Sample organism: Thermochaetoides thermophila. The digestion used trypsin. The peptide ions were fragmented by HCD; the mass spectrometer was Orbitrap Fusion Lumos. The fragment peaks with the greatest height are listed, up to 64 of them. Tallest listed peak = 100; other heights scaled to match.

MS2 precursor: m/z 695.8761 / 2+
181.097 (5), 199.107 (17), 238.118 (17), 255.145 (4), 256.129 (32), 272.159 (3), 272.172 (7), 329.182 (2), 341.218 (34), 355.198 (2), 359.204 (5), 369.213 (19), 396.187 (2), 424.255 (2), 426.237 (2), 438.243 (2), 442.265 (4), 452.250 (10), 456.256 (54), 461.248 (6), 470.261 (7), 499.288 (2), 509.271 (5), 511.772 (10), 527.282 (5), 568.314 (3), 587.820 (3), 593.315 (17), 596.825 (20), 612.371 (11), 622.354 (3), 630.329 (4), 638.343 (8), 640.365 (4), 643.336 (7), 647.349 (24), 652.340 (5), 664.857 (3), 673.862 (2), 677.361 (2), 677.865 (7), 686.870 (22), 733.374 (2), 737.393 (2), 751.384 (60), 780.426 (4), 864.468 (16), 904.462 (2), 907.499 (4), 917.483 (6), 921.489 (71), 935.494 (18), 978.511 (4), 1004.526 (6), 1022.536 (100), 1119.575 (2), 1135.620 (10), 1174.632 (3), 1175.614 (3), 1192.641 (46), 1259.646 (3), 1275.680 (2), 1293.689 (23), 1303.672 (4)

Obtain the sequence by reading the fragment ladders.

The neutral mass of the precursor (m/z 695.8761, 2+) is 1389.738 Da.

y fragments, read from the C-terminus, starting with one water and one proton (19.018):
y2 272.172: +253.154 = maybe P + R; order not shown
y3 359.204: +87.032 = S
y4 456.256: +97.052 = P
y5 593.315: +137.059 = H
y7 751.384: +158.069 = maybe A + S, or G + T; order not shown
y8 864.468: +113.084 = L/I
y9 921.489: +57.021 = G
y10 1022.536: +101.047 = T
y11 1135.620: +113.084 = L/I
y12 1192.641: +57.021 = G
y13 1293.689: +101.048 = T
Subtracting the last y ion from MH+: 97.06 = P

Here is the b series, read from the N-terminus and starting from a proton (1.007):
b2 199.107: +198.100 = maybe P + T; order not shown
b3 256.129: +57.022 = G
b4 369.213: +113.084 = L/I
b5 470.261: +101.048 = T
b6 527.282: +57.021 = G
b7 640.365: +113.083 = L/I
b ion 935.494: +295.129 = a stretch of undetermined residues
b ion 1119.575: +184.081 = maybe P + S; order not shown
The last b ion falls 253.16 short of MH+ minus water, which corresponds to maybe P + R; order not shown

Combined: PTGLTGL{158.069}HPS{253.154}. These steps give only the mass of each gap. L = Leu or Ile.

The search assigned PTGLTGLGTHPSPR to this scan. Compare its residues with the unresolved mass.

158.069 Da is GT, whose residues add up to 158.069.
253.154 Da is PR, whose residues add up to 253.154.
Its calculated mass is 1389.736 Da, and the precursor gives 1389.738.

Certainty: secure, 99%
Annotation:
b2-H2O	181.097
b2	199.107
b3-H2O	238.118
y2-NH3	255.145
b3	256.129
internal TGL	272.159
y2	272.172
internal GLTG	329.182
a4	341.218
y3	359.204
b4	369.213
y4-H2O	438.243
a5	442.265
b5-H2O	452.250
y4	456.256
y9++	461.248
b5	470.261
a6	499.288
b6-H2O	509.271
y10++	511.772
b6	527.282
y11++	568.314
y12-H2O++	587.820
y5	593.315
y12++	596.825
a7	612.371
b7-H2O	622.354
y13-H2O++	638.343
b7	640.365
y13++	647.349
p-H2O++	686.870
y7-H2O	733.374
y7	751.384
b9-H2O	780.426
y8	864.468
y9-NH3	904.462
a10	907.499
b10-H2O	917.483
y9	921.489
b10	935.494
y10-H2O	1004.526
y10	1022.536
b12	1119.575
y11	1135.620
y12-H2O	1174.632
y12-NH3	1175.614
y12	1192.641
y13-H2O	1275.680
y13	1293.689